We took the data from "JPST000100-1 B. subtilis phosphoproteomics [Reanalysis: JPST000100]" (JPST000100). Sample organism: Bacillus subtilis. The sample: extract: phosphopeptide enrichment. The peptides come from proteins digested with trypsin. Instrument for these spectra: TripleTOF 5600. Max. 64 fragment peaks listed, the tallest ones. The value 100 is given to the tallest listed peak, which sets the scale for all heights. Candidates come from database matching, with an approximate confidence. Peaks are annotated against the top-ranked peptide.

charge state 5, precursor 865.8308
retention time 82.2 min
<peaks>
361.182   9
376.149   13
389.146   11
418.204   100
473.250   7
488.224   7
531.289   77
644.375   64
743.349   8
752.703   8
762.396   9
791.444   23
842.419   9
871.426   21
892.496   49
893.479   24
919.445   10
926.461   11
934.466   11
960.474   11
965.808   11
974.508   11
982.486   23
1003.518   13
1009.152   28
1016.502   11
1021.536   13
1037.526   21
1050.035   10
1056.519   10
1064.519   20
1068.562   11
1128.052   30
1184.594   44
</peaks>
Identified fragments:
361.182 → y3
418.204 → y4
531.289 → y5
644.375 → y6
791.444 → y7
892.496 → y8
1021.536 → y9
1184.594 → y10
389.146 → b3
488.224 → b4
982.486 → b16++
1128.052 → b18++
1003.518 → y9-H2O
Leading candidate: MQEVSHEEIVDRFHLLYQLENGSWTVYETFLLGRGE
Assignment confidence: fairly confident, 90%
Elemental formula: C195H290N50O60S
Precursor mass error: +6.4 ppm
Intensity explained: 63%
Protein: Putative phosphoesterase YjcG (yjcG, O31629)
Protein's organism: Bacillus subtilis
Observed mass: 4324.118 Da
Residues whose order the peaks leave open: M1-E3, S5-L16, Y17-Q18, L19-V26, R34-E36